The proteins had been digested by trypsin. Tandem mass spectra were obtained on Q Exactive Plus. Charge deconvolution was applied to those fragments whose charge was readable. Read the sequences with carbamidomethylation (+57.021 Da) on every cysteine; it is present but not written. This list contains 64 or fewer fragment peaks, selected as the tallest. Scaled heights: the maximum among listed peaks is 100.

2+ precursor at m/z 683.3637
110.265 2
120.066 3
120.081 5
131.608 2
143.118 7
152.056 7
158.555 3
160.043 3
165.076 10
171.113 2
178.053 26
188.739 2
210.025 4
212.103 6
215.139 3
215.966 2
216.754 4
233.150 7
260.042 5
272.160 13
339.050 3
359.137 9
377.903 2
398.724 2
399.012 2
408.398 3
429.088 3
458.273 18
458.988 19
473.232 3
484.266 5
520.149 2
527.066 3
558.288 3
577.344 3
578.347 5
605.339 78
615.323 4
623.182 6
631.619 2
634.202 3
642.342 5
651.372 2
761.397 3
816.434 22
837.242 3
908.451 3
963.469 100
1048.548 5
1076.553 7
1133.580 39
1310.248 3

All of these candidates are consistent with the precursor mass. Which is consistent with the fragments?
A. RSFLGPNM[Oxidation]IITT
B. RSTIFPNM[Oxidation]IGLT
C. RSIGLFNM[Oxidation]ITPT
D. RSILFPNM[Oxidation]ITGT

B, i.e. RSTIFPNM[Oxidation]IGLT. Series b and y, matched ions: 1 for A, 10 for B, 2 for C and 1 for D.

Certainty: 99%
Marked peaks:
  120.066 y1
  120.081 immonium F
  143.118 int IG-CO
  171.113 int IG
  212.103 int PN
  215.139 y2-H2O
  233.150 y2
  272.160 y3-H2O
  359.137 int PNM[Oxidation]
  458.273 b4
  473.232 b8-H2O^2
  558.288 b10-H2O^2
  577.344 a5
  605.339 b5
  615.323 b11-NH3^2
  761.397 y7
  816.434 b7
  908.451 y8
  963.469 b8
  1076.553 b9
  1133.580 b10